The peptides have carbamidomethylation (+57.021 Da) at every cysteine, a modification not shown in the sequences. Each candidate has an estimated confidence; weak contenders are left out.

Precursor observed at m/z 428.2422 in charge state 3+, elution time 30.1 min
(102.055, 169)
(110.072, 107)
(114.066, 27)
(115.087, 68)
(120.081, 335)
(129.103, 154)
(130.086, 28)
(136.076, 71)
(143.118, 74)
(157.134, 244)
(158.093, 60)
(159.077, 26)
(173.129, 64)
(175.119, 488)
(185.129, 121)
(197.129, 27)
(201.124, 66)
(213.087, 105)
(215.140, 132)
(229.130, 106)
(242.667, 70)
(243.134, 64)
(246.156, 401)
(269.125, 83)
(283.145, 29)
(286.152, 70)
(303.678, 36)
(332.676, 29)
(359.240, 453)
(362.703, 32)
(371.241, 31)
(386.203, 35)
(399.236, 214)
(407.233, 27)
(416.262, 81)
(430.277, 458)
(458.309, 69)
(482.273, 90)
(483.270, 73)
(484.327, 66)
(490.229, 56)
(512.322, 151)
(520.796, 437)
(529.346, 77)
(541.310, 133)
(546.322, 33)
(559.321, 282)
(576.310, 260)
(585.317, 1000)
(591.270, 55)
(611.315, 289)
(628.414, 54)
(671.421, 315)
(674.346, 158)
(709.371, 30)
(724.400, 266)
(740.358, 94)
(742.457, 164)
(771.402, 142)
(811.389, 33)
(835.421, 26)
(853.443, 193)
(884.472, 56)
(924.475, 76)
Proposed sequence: IERLPDEAIAR
Match confidence: very strong
Modifications: none; Calculated mass: 1281.7041 Da; Mass error: +0.5 ppm; Intensity explained: 69%; Bonds covered: 10 of 10; Order not shown by the fragments: none
Explained peaks: 175.119 is y1 +R; 246.156 is y2 +A; 359.240 is y3 +I; 430.277 is y4 +A; 559.321 is y5 +E; 674.346 is y6 +D; 771.402 is y7 +P; 386.203 is y7²⁺; 520.796 is y9²⁺ +RL; 585.317 is y10²⁺ +E; 243.134 is b2 +IE; 399.236 is b3 +R; 512.322 is b4 +L; 724.400 is b6 +PD; 362.703 is b6²⁺; 853.443 is b7 +E; 924.475 is b8 +A; 158.093 is y1-NH3; 229.130 is y2-NH3; 541.310 is y5-H2O; 576.310 is y10-H2O²⁺; 215.140 is a2; 371.241 is a3; 484.327 is a4; 157.134 is AI-CO internal; 185.129 is AI internal; 213.087 is PD internal; 286.152 is ER internal; 482.273 is RLPD internal; 102.055 is immonium E

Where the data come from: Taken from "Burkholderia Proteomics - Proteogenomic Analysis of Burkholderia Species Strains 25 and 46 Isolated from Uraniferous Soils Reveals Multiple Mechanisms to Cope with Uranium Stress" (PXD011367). The sample originates from Burkholderia sp. H5.7(2011). Sample details: strain: SRS-46; genome: SAMN08567954; material: cells; treatment: uranyl nitrate; dose: 1000 µM uranium; time: 1 day; medium: 4 M medium with 0.04% yeast extract. The digesting enzyme was trypsin. Measurements were performed with Q Exactive as the instrument.